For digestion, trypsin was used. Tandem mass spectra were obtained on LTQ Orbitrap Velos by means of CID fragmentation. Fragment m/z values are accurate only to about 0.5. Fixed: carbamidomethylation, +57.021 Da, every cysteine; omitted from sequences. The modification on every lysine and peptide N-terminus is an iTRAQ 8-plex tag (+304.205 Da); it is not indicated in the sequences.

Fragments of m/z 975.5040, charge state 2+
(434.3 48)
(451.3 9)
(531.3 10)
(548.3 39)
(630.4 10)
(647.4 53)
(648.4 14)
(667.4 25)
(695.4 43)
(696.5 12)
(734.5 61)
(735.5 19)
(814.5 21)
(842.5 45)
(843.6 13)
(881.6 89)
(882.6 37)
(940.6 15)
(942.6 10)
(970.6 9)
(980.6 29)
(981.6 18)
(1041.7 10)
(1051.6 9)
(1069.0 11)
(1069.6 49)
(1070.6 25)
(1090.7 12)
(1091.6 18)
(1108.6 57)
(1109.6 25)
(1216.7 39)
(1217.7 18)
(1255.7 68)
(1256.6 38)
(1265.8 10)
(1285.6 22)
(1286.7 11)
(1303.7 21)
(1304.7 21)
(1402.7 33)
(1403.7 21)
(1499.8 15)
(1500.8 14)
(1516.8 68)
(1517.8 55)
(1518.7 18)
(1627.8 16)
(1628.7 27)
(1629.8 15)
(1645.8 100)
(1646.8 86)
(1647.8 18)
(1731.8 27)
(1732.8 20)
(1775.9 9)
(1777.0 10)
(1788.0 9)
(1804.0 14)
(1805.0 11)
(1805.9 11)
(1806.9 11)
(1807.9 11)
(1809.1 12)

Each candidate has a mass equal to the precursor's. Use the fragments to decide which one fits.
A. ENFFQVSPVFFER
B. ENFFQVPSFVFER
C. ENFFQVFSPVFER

The answer is C. Matches (b and y ions) = 16 for A, 16 for B and 20 for C.

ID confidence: firm, 99%
Ions assigned:
b1: 434.3
y3: 451.3
b2-NH3: 531.3
b2: 548.3
y5-NH3: 630.4
y5: 647.4
y5 isotope: 648.4
a3: 667.4
b3: 695.4
b3 isotope: 696.5
y6: 734.5
y6 isotope: 735.5
a4: 814.5
b4: 842.5
b4 isotope: 843.6
y7: 881.6
y7 isotope: 882.6
b5: 970.6
y8: 980.6
y8 isotope: 981.6
a6: 1041.7
b6-H2O: 1051.6
b6: 1069.6
b6 isotope: 1070.6
y9-H2O: 1090.7
y9-NH3: 1091.6
y9: 1108.6
y9 isotope: 1109.6
b7: 1216.7
b7 isotope: 1217.7
y10: 1255.7
y10 isotope: 1256.6
b8-H2O: 1285.6
b8: 1303.7
b8 isotope: 1304.7
y11: 1402.7
y11 isotope: 1403.7
b10 or y12-NH3: 1499.8
y12: 1516.8
y12 isotope: 1517.8
b12: 1775.9
b12 isotope: 1777.0